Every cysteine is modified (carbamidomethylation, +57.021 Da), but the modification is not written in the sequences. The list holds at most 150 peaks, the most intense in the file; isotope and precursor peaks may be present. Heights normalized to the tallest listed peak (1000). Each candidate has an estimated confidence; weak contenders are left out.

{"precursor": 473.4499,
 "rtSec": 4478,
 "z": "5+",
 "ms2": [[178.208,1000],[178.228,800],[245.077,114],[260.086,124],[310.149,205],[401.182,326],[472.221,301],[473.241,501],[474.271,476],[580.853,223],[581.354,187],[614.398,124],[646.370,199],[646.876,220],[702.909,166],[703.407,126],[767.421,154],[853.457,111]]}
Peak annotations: 260.086 [internal SGD]; 401.182 [b3]; 472.221 [internal WDAV]; 580.853 [y9++]; 581.354 [y9++ 13C]; 646.370 [y10++]; 646.876 [y10++ 13C]; 702.909 [y11++]; 703.407 [y11++ 13C]; 767.421 [y12++]; 853.457 [y14++]
Ranked matches: {"VWDAVSGDELMTLAHK[+114.0429]HIVK": "65%", "VWDAVSGDELMTLAHKHIVK[+114.0429]": "25%"}
From protein: Serine-threonine kinase receptor-associated protein (STRAP, Q9Y3F4) | Position in protein: 85-104 | Protein's organism: Homo sapiens | Precursor neutral mass: 2362.213 Da

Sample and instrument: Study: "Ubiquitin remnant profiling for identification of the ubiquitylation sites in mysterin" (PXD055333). The sample was prepared from Homo sapiens. Digestion was done with trypsin. Recorded with HCD fragmentation (instrument: Orbitrap Fusion Lumos).